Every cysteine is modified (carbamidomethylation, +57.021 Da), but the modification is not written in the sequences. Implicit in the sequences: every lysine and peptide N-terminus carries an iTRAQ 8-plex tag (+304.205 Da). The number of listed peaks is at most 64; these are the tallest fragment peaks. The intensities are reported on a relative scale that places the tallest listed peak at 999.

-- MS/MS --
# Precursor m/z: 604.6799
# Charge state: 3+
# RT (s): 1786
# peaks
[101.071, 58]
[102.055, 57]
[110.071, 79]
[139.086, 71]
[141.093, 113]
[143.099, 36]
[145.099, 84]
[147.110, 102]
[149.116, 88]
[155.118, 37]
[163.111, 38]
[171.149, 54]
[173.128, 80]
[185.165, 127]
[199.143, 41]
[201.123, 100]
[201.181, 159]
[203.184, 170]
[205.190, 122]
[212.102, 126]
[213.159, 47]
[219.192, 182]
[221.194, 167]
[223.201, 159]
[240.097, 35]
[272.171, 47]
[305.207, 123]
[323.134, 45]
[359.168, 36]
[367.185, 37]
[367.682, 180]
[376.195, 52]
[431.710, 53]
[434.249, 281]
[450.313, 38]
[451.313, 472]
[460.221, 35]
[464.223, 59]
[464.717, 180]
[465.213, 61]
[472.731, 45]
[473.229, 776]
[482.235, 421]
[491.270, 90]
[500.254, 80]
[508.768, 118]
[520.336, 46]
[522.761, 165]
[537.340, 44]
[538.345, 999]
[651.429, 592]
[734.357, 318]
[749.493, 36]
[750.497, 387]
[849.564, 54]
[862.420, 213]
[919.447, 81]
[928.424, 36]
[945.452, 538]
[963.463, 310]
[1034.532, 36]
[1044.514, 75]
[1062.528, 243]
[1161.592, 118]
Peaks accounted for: 101.071 -> imm(Q) | 102.055 -> imm(E) | 171.149 -> internal VV-CO | 173.128 -> internal TV-CO | 185.165 -> internal VL-CO | 199.143 -> internal VV | 201.123 -> internal TV | 213.159 -> internal VL | 434.249 -> b1 | 451.313 -> y1 | 491.270 -> b2 | 520.336 -> y2-H2O | 538.345 -> y2 | 651.429 -> y3 | 734.357 -> b4 | 750.497 -> y4 | 849.564 -> y5 | 862.420 -> b5 | 945.452 -> b6-H2O | 963.463 -> b6 | 1034.532 -> a7 | 1044.514 -> b7-H2O | 1062.528 -> b7 | 1161.592 -> b8
Proposed peptide: EGNEQTVVLSK
Reliability: 99%
Close rivals: none in contention
PTMs: only the fixed ones
Elemental formula: C64[13C]14H134N20[15N]2O26
Monoisotopic mass: 1811.0250 Da
Mass error: -3.9 ppm
Backbone bonds with an ion: 9 of 10
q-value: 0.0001
Specificity: one end was not made by the enzyme

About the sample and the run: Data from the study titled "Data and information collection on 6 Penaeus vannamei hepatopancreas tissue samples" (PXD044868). The sample is from Penaeus vannamei. Conditions of this sample: material: hepatopancreas; treatment: white spot syndrome virus infection; time: 12 h post infection. Enzymatic digestion was performed using trypsin. Instrument | Q Exactive HF.